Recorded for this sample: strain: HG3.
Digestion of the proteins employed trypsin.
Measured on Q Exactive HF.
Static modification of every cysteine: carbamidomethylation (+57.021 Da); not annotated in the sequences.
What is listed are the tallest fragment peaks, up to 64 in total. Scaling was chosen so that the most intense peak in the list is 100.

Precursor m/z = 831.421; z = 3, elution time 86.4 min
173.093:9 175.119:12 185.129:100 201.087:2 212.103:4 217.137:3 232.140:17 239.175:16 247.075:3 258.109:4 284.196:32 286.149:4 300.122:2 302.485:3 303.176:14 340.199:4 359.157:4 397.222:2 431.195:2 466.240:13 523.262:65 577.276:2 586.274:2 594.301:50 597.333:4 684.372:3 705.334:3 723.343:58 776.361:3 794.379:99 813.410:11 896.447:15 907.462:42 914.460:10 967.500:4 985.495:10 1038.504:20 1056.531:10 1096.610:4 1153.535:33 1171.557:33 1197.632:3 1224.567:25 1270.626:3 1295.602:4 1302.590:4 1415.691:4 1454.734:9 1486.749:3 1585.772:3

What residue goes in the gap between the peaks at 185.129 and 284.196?
Gap 99.067: valine (V), residue mass 99.068.

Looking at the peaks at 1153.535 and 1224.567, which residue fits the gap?
The spacing comes out at 71.032. That corresponds to alanine (A), residue mass 71.037.

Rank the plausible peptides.
IAVPNKGSLSETAADMLAEAGYAGR
Confidence: 0.99

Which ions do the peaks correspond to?
175.12 (y1) | 232.14 (y2) | 303.18 (y3) | 466.24 (y4) | 523.26 (y5) | 594.30 (y6) | 723.34 (y7) | 794.38 (y8) | 907.46 (y9) | 1038.50 (y10) | 1153.54 (y11) | 1224.57 (y12) | 1295.60 (y13) | 185.13 (b2) | 284.20 (b3) | 1096.61 (b11) | 1454.73 (b15) | 985.50 (b20^2+) | 286.15 (y3-NH3) | 705.33 (y7-H2O) | 776.36 (y8-H2O) | 173.09 (int(TA)) | 201.09 (int(AE)) | 212.10 (int(PN)) | 247.08 (int(DM)) | 258.11 (int(AAD)) | 340.20 (int(PNK)) | 359.16 (int(TAAD)) | 397.22 (int(PNKG)) | 431.20 (int(ADML)) | 597.33 (int(PNKGSL))

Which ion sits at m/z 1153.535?
You are looking at y11 at m/z 1153.535, which corresponds to the last 11 residues (DMLAEAGYAGR), charge 1+.